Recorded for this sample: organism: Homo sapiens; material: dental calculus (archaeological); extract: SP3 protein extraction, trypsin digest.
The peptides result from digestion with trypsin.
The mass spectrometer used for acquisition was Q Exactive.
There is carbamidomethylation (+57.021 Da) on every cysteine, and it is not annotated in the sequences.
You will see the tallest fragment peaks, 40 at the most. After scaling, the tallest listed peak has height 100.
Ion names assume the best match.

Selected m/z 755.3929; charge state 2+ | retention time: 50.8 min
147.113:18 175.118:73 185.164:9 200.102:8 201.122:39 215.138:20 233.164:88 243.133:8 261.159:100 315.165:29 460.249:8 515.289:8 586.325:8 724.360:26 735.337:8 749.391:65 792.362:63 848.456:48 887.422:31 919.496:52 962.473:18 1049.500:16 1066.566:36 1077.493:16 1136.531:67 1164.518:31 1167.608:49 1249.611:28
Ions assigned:
147.113 y1
200.102 AQ internal
201.122 IS internal
233.164 a2
261.159 b2
315.165 y3-NH3
460.249 y5
735.337 y8
792.362 y9
962.473 y11
1049.500 y12
1136.531 y13
1249.611 y14
Assignment: LFISSGLGGMSGAQGK - firm, 99%
PTMs: none | Chemical formula: C65H108N18O21S | Precursor mass error: +3.7 ppm | Explained intensity: 51% | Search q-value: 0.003